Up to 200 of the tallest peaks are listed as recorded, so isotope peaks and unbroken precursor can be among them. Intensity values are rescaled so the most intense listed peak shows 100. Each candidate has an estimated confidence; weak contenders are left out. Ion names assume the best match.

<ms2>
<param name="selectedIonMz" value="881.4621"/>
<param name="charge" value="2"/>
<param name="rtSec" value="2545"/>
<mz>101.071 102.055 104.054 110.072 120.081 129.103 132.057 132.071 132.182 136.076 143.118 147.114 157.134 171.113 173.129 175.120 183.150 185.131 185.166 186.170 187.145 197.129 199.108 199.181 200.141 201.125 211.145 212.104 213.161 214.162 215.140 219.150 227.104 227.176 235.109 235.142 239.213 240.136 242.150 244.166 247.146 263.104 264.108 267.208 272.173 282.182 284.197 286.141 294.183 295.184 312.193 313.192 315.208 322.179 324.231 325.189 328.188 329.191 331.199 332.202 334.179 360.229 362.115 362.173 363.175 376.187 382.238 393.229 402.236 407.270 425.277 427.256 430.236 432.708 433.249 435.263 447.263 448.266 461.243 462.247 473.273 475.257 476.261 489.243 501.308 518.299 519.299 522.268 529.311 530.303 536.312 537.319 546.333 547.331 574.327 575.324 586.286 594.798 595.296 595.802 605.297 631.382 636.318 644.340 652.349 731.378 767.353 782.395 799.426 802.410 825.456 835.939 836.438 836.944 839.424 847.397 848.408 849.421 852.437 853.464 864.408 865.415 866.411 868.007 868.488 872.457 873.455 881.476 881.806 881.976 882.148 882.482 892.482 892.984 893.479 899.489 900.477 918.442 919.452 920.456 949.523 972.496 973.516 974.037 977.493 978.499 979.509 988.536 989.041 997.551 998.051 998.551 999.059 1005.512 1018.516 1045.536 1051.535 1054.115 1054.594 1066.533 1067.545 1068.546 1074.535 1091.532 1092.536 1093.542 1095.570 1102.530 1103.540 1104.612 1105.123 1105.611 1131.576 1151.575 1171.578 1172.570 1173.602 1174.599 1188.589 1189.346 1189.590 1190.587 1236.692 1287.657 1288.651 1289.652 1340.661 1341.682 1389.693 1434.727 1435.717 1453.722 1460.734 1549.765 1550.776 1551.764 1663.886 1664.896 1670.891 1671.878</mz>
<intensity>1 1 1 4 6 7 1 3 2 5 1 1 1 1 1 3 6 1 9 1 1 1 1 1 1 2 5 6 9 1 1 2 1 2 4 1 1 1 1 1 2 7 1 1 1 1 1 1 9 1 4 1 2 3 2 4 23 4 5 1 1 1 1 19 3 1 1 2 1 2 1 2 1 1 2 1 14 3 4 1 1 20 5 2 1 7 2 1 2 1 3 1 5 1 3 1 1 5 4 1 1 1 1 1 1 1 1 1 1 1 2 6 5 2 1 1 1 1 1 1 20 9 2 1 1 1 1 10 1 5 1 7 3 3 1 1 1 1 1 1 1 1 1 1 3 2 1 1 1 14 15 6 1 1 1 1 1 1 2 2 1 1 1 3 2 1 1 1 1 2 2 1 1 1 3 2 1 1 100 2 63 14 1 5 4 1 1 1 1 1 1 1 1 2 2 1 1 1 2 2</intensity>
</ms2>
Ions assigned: 102.055: imm(E), 104.054: imm(M), 120.081: imm(F), 175.120: y1, 183.150: int. LP-CO, 185.166: a2, 186.170: a2 M+1, 197.129: int. VP, 211.145: int. LP, 212.104: int. PN, 213.161: b2, 214.162: b2 M+1, 219.150: int. FV-CO, 235.109: int. DF-CO, 247.146: int. FV, 263.104: int. DF, 264.108: int. DF M+1, 325.189: int. PNL, 328.188: b3, 329.191: b3 M+1, 362.173: int. VDF, 363.175: int. VDF M+1, 393.229: y3, 432.708: y7²⁺, 447.263: a4, 448.266: a4 M+1, 461.243: int. VDFV, 462.247: int. VDFV M+1, 475.257: b4, 476.261: b4 M+1, 522.268: y4, 546.333: a5, 574.327: b5, 586.286: y10-NH3²⁺, 594.798: y10²⁺, 595.296: y10²⁺ M+1, 595.802: y10²⁺ M+2, 636.318: y5, 767.353: y6, 864.408: y7, 865.415: y7 M+1, 866.411: y7 M+2, 872.457: p-H2O²⁺, 977.493: y8, 978.499: y8 M+1, 979.509: y8 M+2, 1091.532: y9, 1092.536: y9 M+1, 1093.542: y9 M+2, 1188.589: y10, 1189.590: y10 M+1, 1190.587: y10 M+2, 1287.657: y11, 1288.651: y11 M+1, 1289.652: y11 M+2, 1434.727: y12, 1549.765: y13, 1550.776: y13 M+1
Rank 1: LVDFVPNLPMNEAFR
Reliability: 0.99
Lower-ranked matches: none
Mods: none | Molecular formula: C81H124N20O22S | Share of listed intensity explained: 62% | Cleavages seen: 12 of 14 | Species: Methanococcus maripaludis | Measured neutral mass: 1760.910 Da

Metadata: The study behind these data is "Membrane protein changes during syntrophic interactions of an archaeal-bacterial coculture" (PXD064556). The study covers Nitratidesulfovibrio vulgaris str. Hildenborough and Methanococcus maripaludis S2. Protein digestion was performed with trypsin. Fragmentation: HCD; instrument: Orbitrap Exploris 480.